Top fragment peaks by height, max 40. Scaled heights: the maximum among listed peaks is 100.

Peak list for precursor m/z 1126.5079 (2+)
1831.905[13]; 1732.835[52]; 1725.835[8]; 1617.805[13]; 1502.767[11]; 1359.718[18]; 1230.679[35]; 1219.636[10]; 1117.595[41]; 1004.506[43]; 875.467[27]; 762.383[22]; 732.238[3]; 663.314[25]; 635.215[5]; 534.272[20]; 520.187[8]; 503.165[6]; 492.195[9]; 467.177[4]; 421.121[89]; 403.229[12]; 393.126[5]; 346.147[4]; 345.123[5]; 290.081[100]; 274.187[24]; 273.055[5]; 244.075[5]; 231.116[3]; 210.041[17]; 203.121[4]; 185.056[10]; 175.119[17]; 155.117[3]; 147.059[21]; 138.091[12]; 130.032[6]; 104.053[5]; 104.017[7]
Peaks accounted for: y1 +R = 175.119, y2 +V = 274.187, y3 +E = 403.229, y4 +M = 534.272, y5 +E = 663.314, y6 +V = 762.383, y7 +L = 875.467, y8 +E = 1004.506, y9 +L = 1117.595, y10 +L = 1230.679, y11 +E = 1359.718, y12 +E[+14.0157] = 1502.767, y13 +D = 1617.805, y14 +D = 1732.835, y15 +V = 1831.905, b2 +C[+71.0371]D = 290.081, b3 +M = 421.121, b4 +V = 520.187, b5 +D = 635.215, b6-18 = 732.238, a1 = 147.059, a3 = 393.126, a4 = 492.195, int. MV-28 = 203.121, int. MV = 231.116, int. DDE[+14.0157]E = 503.165, immonium M = 104.053
Peptide call: C[+71.0371]DMVDDE[+14.0157]ELLELVEMEVR - uncertain
Measured neutral mass: 2251.001 Da

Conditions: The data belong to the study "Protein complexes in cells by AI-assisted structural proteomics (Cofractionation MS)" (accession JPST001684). Species sampled: Bacillus subtilis subsp. subtilis str. 168. Conditions of this sample: strain: 168. The proteins underwent trypsin digestion. The spectra were recorded on Q Exactive.